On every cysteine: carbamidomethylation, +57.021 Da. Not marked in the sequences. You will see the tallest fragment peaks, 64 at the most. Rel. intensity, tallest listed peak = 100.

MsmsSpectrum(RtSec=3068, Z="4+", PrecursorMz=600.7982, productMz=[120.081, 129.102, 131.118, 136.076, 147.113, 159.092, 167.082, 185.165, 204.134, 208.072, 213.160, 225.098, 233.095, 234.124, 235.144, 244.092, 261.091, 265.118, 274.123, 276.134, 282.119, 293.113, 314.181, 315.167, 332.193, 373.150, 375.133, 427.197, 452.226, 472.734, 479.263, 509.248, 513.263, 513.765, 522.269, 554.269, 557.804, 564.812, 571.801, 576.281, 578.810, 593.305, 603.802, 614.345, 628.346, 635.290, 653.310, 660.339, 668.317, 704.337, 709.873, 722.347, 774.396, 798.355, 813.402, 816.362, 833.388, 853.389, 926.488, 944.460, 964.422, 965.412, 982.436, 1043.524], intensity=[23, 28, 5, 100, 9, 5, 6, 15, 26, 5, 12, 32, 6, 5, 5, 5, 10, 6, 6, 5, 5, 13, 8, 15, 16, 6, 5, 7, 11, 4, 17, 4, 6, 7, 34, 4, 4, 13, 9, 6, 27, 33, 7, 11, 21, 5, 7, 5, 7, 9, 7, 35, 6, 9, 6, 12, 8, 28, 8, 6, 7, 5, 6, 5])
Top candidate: SHGGLGGSYKVIVYEMENFQGK (99%)
Mods: none
Elemental formula: C107H162N28O33S
Calculated mass: 2399.1580 Da
Error: +2.4 ppm
Explained intensity: 83%
Backbone bonds with an ion: 17 of 21
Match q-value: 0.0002
Protein's organism: Bos taurus
Peak annotations:
imm. F	120.081
y(1)-18	129.102
imm. Y	136.076
y(1)	147.113
int VI-28	185.165
y(2)	204.134
int VI	213.160
b(2)	225.098
int EM-28	233.095
int EN	244.092
int EM	261.091
int YE-28	265.118
int FQ	276.134
b(3)	282.119
int YE	293.113
y(3)-18	314.181
y(3)-17	315.167
y(3)	332.193
int MEN	375.133
y(7)^2	427.197
b(5)	452.226
b(10)^2	472.734
y(4)	479.263
b(6)	509.248
b(11)-18^2	513.263
b(11)-18^2 iso1	513.765
b(11)^2	522.269
y(5)-17	576.281
b(12)^2	578.810
y(5)	593.305
b(13)^2	628.346
b(8)-18	635.290
y(6)-18	704.337
b(14)^2	709.873
y(6)	722.347
b(15)^2	774.396
b(9)-18	798.355
b(9)	816.362
y(7)	853.389
b(10)	944.460
y(8)-18	964.422
y(8)-17	965.412
y(8)	982.436
b(11)	1043.524

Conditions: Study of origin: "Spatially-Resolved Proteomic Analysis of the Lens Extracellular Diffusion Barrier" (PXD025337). Species of origin: Bos taurus. Recorded for this sample: material: lens cortex (laser capture microdissected). Cleaved with trypsin. Instrument = Q Exactive Plus; fragmentation = HCD.